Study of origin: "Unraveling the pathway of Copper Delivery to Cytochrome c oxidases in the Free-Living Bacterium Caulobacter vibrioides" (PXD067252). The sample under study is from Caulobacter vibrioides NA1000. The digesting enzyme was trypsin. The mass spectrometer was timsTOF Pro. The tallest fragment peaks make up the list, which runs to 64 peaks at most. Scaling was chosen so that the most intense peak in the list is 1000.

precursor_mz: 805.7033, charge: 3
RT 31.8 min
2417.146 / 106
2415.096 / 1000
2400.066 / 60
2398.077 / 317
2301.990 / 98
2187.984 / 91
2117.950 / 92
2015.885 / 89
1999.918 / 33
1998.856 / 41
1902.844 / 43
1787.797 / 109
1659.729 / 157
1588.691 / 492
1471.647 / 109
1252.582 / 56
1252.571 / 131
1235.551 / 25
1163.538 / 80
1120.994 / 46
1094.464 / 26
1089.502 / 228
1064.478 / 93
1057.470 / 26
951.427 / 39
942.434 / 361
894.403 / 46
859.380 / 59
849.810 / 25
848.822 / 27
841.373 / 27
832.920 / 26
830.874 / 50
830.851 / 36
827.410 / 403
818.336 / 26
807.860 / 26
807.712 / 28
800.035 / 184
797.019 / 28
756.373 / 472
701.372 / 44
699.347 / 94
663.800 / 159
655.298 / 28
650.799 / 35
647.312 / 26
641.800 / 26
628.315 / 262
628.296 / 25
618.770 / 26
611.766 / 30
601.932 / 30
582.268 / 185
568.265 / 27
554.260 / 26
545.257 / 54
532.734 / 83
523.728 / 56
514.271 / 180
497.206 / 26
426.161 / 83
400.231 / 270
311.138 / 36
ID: LN[Deamidated]ANYDRDTVYFDAGANNPQR
Est. probability: 70%
Alternatives: LNAN[Deamidated]YDRDTVYFDAGANNPQR (25%)
Protein match: TonB-dependent receptor (CCNA_02048, A0A0H3C9P0) | Measured neutral mass: 2414.088 Da
What each peak is for the leading candidate: 2415.096 = precursor; 1588.691 = b13; 756.373 = y7; 827.410 = y8; 942.434 = y9; 400.231 = y3; 628.315 = y5; 1089.502 = y10; 582.268 = b10 2+; 800.035 = precursor-NH3 3+; 514.271 = y4; 663.800 = b11 2+; 1659.729 = b14; 1252.571 = y11; 1787.797 = b16; 2301.990 = y20; 699.347 = y6; 1064.478 = b9; 2015.885 = b18; 532.734 = b9 2+; 1163.538 = b10; 523.728 = b9-H2O 2+; 545.257 = y10 2+; 894.403 = b16 2+; 1120.994 = b20 2+; 1998.856 = b18-NH3; 951.427 = b17 2+; 311.138 = int(YF); 655.298 = b11-NH3 2+; 497.206 = int(YFDA); 1235.551 = y11-NH3